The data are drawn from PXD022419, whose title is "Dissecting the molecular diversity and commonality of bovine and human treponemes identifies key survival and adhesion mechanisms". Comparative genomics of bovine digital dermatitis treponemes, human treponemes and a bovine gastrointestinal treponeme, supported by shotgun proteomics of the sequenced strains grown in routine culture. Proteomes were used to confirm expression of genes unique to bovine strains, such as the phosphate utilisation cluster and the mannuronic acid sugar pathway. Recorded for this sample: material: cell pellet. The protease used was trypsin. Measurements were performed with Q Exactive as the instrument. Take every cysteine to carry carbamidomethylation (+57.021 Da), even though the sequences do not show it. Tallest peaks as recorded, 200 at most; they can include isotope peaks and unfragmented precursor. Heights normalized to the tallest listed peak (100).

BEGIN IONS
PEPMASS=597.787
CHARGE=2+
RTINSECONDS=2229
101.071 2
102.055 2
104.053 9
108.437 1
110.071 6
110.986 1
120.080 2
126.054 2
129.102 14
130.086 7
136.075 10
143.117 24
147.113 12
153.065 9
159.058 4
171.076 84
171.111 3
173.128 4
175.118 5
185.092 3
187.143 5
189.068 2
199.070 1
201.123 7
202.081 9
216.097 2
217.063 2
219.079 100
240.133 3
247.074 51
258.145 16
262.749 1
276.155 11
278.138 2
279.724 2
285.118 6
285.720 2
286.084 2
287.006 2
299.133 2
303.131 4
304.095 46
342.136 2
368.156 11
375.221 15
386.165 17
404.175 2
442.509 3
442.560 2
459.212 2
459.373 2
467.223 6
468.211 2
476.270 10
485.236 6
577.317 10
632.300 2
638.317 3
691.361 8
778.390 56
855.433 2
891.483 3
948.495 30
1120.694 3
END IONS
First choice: DMGISNTTVEK
Match confidence: confident, 99%
Close rivals: none close
PTMs: none
Formula: C48H83N13O20S
Backbone bonds with an ion: 9 of 10
Protein match: OmpA-like domain-containing protein (HMPREF9195_01671, A0AA87NRK1)
Precursor neutral mass: 1193.559 Da
Order taken from the database: D1-M2
Fragment ions:
147.11  y1
276.16  y2
375.22  y3
476.27  y4
577.32  y5
691.36  y6
778.39  y7
891.48  y8
948.50  y9
247.07  b2
304.10  b3
129.10  y1-18
130.09  y1-17
258.15  y2-18
286.08  b3-18
219.08  a2
143.12  internal GI-28
171.11  internal GI
173.13  internal IS-28
189.07  internal MG
201.12  internal IS
202.08  internal SN
216.10  internal NT
285.12  internal SNT-18
303.13  internal SNT
404.18  internal SNTT
102.06  E immonium
104.05  M immonium